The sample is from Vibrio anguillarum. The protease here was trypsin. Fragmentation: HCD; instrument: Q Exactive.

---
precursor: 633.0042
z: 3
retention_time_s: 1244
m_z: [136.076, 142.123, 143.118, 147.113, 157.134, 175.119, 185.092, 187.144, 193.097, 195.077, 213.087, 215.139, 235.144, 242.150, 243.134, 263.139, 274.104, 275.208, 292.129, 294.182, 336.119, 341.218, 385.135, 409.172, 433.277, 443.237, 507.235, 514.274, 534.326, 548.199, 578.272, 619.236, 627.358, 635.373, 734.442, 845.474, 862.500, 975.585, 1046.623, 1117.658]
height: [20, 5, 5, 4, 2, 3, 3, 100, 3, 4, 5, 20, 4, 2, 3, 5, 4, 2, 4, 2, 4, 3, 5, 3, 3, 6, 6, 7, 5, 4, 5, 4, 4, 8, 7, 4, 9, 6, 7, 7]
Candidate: TLETDGYAAIQVTTGTKK, probability 0.99
Formula: C82H137N21O30 | Precursor error: +3.6 ppm | Matched intensity: 73% | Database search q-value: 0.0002 | Protein's organism: Vibrio anguillarum | Neutral mass: 1895.991 Da | Residues whose order the peaks leave open: T1-L2, E3-Y7, G15-T16
What each peak is: 136.076 imm(Y), 147.113 y1, 187.144 a2, 215.139 b2, 242.150 int. IQ, 243.134 int. LE, 274.104 int. TDG, 275.208 y2, 292.129 int. GYA, 336.119 int. DGY, 341.218 int. IQV, 433.277 y4, 534.326 y5, 635.373 y6, 734.442 y7, 845.474 y8-NH3, 862.500 y8, 975.585 y9, 1046.623 y10, 1117.658 y11